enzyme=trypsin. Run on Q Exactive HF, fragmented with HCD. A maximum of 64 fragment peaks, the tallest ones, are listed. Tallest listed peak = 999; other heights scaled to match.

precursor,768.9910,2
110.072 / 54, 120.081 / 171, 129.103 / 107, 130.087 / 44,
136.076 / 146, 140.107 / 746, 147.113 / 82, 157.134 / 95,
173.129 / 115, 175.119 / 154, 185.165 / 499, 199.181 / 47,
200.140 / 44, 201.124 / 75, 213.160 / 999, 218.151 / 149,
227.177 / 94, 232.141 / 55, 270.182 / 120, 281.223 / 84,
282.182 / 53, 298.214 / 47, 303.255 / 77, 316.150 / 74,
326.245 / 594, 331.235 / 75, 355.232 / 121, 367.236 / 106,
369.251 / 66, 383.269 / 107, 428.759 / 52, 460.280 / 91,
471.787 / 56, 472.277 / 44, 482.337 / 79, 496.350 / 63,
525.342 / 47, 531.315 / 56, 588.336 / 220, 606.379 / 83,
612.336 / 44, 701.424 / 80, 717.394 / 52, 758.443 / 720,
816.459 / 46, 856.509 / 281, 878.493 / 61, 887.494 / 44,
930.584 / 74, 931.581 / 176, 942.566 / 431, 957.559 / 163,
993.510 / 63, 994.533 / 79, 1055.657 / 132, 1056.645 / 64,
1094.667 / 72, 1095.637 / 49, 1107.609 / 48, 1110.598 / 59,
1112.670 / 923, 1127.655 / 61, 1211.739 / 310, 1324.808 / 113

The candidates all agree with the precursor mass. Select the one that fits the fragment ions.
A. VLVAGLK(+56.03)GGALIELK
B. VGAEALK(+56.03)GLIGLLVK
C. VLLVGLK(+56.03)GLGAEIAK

It's C: VLLVGLK(+56.03)GLGAEIAK.

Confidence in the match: fairly confident, 90%
Fragment annotation: y1-H2O (129.103) | y1-NH3 (130.087) | y1 (147.113) | a2 (185.165) | internal LL-CO (199.181) | y2-H2O (200.140) | y2-NH3 (201.124) | b2 (213.160) | y2 (218.151) | internal LL (227.177) | internal LVG (270.182) | internal LK(+56.03) (298.214) | b3 (326.245) | y3 (331.235) | internal GLK(+56.03) (355.232) | internal LLVG (383.269) | y4 (460.280) | y9(2+) (471.787) | b5 (482.337) | y5 (531.315) | y6 (588.336) | y12(2+) (606.379) | y7 (701.424) | y8 (758.443) | y9 (942.566) | y10 (1055.657) | y11-H2O (1094.667) | y11-NH3 (1095.637) | y11 (1112.670) | y12 (1211.739)